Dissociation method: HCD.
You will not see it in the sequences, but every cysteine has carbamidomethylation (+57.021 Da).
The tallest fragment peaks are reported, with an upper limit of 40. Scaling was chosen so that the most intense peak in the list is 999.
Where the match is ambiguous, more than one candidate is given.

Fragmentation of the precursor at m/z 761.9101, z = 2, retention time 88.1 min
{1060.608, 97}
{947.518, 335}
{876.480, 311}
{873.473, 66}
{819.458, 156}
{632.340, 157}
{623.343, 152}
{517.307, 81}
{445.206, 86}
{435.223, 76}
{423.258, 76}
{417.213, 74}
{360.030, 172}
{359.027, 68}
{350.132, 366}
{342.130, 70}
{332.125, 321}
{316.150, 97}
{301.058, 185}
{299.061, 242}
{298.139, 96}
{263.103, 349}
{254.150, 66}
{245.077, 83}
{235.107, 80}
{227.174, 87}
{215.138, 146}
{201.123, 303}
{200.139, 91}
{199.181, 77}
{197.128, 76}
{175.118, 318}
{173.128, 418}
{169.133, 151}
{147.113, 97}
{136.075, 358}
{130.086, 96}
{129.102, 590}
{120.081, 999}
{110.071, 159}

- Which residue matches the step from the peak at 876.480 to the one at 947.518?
  A difference of 71.038 is observed; it matches alanine (A), residue mass 71.037.

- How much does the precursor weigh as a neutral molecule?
  Neutral mass = 2 × (m/z − 1.00728) = 1521.806 Da.

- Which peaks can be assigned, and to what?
  147.11 -> y1 +K, 423.26 -> y3 +YL, 623.34 -> y5 +AE, 819.46 -> y7 +PV, 876.48 -> y8 +G, 947.52 -> y9 +A, 1060.61 -> y10 +L, 263.10 -> b2 +FD, 350.13 -> b3 +S, 129.10 -> y1-H2O, 130.09 -> y1-NH3, 332.13 -> b3-H2O, 445.21 -> b4-H2O, 235.11 -> a2, 169.13 -> internal PV-CO, 173.13 -> internal SL-CO, 197.13 -> internal PV, 199.18 -> internal LL-CO, 201.12 -> internal SL, 227.17 -> internal LL, 254.15 -> internal GPV, 298.14 -> internal DSL-H2O, 316.15 -> internal DSL, 120.08 -> Imm-F, 136.08 -> Imm-Y

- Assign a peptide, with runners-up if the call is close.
  FDSLLAGPVAEYLK
Probability correct: 99%
Competing matches: none in contention

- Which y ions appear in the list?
  y1, y3, y5, y7, y8, y9 and y10.

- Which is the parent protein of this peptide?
  Adenylyl cyclase-associated protein 1 (CAP1, Q01518), residues 47 to 60.

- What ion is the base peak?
  At m/z 120.081 the ion is Imm-F, which denotes the immonium ion of phenylalanine.